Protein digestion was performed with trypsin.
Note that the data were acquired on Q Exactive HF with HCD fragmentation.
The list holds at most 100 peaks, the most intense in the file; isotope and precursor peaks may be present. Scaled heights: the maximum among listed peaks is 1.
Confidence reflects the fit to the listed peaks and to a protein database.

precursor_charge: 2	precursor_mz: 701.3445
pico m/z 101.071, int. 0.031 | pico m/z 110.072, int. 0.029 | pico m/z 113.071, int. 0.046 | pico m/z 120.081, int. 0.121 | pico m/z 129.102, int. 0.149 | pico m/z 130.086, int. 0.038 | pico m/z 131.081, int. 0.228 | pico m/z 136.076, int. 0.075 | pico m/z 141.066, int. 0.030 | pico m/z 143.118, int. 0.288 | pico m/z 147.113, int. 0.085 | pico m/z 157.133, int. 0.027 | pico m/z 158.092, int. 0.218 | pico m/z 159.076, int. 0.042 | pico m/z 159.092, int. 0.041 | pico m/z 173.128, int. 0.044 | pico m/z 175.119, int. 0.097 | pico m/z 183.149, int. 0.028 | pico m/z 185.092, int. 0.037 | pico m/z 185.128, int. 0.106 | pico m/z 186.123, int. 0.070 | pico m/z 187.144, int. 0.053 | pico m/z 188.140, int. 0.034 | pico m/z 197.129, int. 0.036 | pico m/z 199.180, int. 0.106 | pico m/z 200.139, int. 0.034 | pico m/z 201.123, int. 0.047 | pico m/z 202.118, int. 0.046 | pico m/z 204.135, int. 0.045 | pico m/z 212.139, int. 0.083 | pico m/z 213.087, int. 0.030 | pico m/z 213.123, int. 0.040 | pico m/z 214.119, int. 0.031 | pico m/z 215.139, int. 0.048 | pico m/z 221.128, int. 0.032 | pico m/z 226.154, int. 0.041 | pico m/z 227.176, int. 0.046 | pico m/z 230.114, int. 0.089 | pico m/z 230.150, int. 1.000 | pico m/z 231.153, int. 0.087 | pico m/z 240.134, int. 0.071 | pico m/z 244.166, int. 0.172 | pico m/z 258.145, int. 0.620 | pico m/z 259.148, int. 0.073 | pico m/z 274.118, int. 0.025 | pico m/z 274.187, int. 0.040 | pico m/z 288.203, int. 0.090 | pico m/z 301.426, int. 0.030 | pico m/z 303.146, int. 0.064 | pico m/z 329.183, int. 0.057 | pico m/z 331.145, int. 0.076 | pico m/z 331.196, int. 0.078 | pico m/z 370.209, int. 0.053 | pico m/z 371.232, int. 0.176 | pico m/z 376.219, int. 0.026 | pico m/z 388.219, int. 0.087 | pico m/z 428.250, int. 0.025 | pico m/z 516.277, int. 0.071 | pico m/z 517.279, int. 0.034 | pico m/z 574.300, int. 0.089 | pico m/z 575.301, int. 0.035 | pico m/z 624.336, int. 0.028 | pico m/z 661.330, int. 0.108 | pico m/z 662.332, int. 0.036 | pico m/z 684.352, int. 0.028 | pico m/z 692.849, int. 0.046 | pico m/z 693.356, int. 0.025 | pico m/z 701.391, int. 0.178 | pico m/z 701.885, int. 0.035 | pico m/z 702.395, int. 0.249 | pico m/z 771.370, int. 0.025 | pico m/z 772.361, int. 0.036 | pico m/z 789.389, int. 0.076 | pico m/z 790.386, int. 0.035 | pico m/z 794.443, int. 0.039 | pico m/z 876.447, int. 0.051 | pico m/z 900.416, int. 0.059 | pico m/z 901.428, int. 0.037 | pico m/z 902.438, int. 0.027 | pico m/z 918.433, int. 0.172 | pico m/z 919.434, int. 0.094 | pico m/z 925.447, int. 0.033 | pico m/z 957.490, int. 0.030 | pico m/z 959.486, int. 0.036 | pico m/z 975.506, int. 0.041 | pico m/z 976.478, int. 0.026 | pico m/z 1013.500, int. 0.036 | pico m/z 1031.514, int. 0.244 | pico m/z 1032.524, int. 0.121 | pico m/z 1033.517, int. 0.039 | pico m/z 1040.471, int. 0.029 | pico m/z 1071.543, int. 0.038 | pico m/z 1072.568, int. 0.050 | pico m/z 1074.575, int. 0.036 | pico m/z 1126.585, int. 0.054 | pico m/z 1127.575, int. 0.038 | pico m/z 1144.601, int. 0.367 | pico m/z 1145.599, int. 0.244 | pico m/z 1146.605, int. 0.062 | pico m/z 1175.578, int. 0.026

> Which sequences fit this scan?
[Carbamidomethyl]-IC[Carbamidomethyl]NYGLTFTQK (90%)

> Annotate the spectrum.
101.071 -> imm Q; 120.081 -> imm F; 129.102 -> y1-18; 130.086 -> y1-17; 136.076 -> imm Y; 143.118 -> a1; 147.113 -> y1; 258.145 -> y2-17; 259.148 -> y2-17 isotope; 303.146 -> a2; 331.145 -> b2; 376.219 -> y3; 624.336 -> y5; 794.443 -> y7; 957.490 -> y8; 1071.543 -> y9

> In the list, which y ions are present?
y1, y3, y5, y7, y8 and y9.

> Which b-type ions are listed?
b2.